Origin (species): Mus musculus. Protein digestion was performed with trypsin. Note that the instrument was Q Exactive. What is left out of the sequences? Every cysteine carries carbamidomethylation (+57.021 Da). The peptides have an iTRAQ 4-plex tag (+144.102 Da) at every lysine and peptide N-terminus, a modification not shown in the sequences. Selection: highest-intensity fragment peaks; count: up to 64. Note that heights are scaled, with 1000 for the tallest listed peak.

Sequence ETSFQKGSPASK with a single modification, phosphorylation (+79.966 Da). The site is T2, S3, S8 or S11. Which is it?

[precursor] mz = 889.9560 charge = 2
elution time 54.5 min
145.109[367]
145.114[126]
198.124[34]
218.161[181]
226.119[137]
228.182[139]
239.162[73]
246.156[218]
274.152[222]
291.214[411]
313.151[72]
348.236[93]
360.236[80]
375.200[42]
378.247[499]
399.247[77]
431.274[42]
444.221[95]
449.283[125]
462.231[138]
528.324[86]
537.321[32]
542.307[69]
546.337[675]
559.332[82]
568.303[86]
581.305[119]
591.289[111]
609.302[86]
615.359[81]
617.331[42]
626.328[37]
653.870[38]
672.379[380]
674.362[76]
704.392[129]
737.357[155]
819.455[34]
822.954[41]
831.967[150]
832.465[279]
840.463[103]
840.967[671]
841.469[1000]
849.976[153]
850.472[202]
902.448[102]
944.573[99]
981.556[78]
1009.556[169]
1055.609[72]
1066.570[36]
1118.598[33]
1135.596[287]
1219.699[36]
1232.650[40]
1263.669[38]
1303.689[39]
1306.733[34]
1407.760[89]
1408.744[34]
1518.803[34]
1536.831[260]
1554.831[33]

The modification is located at S8, i.e. ETSFQKGS(+79.97)PASK. Take y2+ at 378.247, y3+ at 449.283 and y4+ at 546.337: this evidence fits S8 and not S11. Localization to S8 is in line with b3+ at 462.231, b5+ at 737.357 and b6+ at 1009.556; localization to S3 is not. There is a fit between b3+ at 462.231, b5+ at 737.357 and b6+ at 1009.556 and S8, and none between b3+ at 462.231, b5+ at 737.357 and b6+ at 1009.556 and T2.

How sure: firm
Annotated peaks: whole tag 145.11, a1+ 246.16, b1+ 274.15, y1+ 291.21, y2-H2O+ 360.24, b2+ 375.20, y2+ 378.25, y3-H2O+ 431.27, b3-H2O+ 444.22, y3+ 449.28, b3+ 462.23, y4-H2O+ 528.32, y4+ 546.34, b8-H3PO4++ 568.30, a4+ 581.31, b4-H2O+ 591.29, b4+ 609.30, y5-H3PO4+ 615.36, y10-H3PO4++ 653.87, y6-H3PO4+ 672.38, y11-H3PO4++ 704.39, b5+ 737.36, parent-H3PO4++ 840.97, parent-H3PO4++ isotope 841.47, y7-H3PO4+ 944.57, a6+ 981.56, b6+ 1009.56, b7+ 1066.57, b8-H3PO4+ 1135.60, y9-H3PO4+ 1219.70, b9-H3PO4+ 1232.65, b10-H3PO4+ 1303.69, y10-H3PO4+ 1306.73